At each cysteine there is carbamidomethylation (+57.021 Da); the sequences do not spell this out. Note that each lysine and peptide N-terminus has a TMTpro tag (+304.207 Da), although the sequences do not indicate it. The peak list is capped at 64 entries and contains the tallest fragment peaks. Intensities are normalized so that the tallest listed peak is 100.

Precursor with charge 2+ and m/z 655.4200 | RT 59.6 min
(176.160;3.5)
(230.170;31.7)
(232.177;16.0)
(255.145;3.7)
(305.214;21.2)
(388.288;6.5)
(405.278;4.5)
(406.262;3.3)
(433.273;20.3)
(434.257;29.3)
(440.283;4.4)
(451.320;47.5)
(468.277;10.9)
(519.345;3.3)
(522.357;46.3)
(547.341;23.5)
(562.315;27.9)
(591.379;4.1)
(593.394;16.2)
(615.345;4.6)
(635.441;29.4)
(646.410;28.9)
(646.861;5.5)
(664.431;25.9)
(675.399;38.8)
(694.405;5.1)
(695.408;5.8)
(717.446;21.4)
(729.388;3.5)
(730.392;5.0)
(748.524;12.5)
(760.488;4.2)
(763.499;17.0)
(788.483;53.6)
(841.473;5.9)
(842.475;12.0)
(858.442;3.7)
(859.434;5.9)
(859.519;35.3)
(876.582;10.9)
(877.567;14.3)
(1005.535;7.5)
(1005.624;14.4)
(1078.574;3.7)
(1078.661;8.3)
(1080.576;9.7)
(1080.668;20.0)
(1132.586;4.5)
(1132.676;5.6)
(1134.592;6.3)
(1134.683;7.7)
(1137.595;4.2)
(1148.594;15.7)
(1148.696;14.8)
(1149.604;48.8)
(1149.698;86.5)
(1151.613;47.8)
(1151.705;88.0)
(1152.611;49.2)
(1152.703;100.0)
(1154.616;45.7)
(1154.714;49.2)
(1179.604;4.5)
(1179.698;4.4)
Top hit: ELVAAAK (very strong, 99%)
Modifications: only the fixed ones | Formula: C47[13C]14H106N10[15N]4O16 | Calculated monoisotopic mass: 1308.8262 Da | Error: -0.6 ppm | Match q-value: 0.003 | Precursor neutral mass: 1308.825 Da | Termini: one end was not made by the enzyme
Assignments: 451.320 [y1], 522.357 [y2], 593.394 [y3], 664.431 [y4], 763.499 [y5], 876.582 [y6], 434.257 [b1], 547.341 [b2], 646.410 [b3], 717.446 [b4], 788.483 [b5], 859.519 [b6], 406.262 [a1], 519.345 [a2], 760.488 [a5], 305.214 [whole tag]

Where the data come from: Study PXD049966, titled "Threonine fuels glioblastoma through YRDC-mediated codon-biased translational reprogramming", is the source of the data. This sample is of Homo sapiens origin. The study asks how threonine and the tRNA t6A-modifying enzyme YRDC support elevated translation in glioblastoma stem cells. Proteomes of patient-derived glioblastoma stem cells grown in control or threonine-altered medium were compared using multiplexed TMTpro labelling. Sample details: strain: GSC456; material: glioblastoma stem cells; health: glioblastoma; fraction: 04. Digested with trypsin. Acquisition: HCD on Orbitrap Fusion Lumos.